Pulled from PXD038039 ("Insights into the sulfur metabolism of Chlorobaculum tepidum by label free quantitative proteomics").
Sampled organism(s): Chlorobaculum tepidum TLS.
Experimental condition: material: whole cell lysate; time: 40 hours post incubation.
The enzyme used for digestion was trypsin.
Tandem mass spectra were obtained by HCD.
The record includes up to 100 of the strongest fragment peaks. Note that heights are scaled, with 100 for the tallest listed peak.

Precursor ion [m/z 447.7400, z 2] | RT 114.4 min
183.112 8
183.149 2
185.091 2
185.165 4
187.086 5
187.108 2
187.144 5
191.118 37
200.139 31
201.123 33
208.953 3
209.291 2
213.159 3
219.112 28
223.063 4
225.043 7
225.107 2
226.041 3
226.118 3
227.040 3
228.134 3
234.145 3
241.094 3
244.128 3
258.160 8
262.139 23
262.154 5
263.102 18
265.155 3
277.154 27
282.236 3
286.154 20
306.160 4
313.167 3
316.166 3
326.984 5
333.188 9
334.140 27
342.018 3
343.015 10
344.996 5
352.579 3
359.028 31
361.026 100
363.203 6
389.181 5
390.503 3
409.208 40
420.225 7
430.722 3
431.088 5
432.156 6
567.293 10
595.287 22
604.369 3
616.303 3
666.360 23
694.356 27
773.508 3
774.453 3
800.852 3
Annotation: 183.11 b2-H2O, 201.12 b2, 244.13 y2-H2O, 262.14 y2, 409.21 y3, 595.29 y4, 694.36 y5
Best hit: SIVWFDK
Confidence: very high, 98%
Modified residues: none
Chemical formula: C44H63N9O11
Theoretical neutral mass: 893.4647 Da
Error: +0.8 ppm
Source protein: Lysophospholipase L2, putative (CT2271, Q8KA96)
Residues: 223-229
Organism: Chlorobaculum tepidum
Observed mass: 893.465 Da
Residues the ladder does not order: S1-I2, D6-K7